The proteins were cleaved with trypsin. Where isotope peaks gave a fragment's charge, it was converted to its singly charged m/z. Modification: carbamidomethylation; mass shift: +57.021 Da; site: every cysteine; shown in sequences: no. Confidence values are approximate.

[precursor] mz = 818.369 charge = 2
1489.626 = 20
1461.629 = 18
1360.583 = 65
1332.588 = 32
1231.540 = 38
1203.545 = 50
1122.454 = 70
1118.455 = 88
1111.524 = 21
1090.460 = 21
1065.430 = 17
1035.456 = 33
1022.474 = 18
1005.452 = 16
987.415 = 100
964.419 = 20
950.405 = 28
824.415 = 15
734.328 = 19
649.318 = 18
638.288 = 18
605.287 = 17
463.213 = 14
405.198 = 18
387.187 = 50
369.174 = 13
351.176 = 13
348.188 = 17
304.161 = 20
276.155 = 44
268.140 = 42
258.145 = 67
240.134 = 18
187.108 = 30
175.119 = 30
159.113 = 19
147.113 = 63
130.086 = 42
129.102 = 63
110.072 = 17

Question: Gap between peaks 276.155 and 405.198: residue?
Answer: The separation is 129.043, consistent with glutamate (E) at residue mass 129.043.

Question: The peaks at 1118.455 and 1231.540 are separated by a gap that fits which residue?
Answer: gap=113.085; residue=leucine or isoleucine (L/I); residue mass=113.084

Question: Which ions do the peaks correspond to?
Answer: 147.11 y1; 276.16 y2; 405.20 y3; 649.32 y5; 268.14 b2; 638.29 b6; 987.42 b9; 1118.46 b10; 1231.54 b11; 1360.58 b12; 1489.63 b13; 129.10 y1-H2O; 130.09 y1-NH3; 258.15 y2-H2O; 387.19 y3-H2O; 1090.46 a10; 1203.55 a11; 1332.59 a12; 1461.63 a13

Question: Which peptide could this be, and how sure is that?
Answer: [Gln->pyro-Glu]-QRPGSEYGEMIEEK
ID confidence: secure, 99%

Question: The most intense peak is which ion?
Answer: That peak, m/z 987.415, is b9: the first 9 residues (QRPGSEYGE), charge 1+.

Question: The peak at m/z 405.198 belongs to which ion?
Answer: m/z 405.198 is due to y3, that is, the last 3 residues (EEK), charge 1+.

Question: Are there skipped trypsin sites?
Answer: No.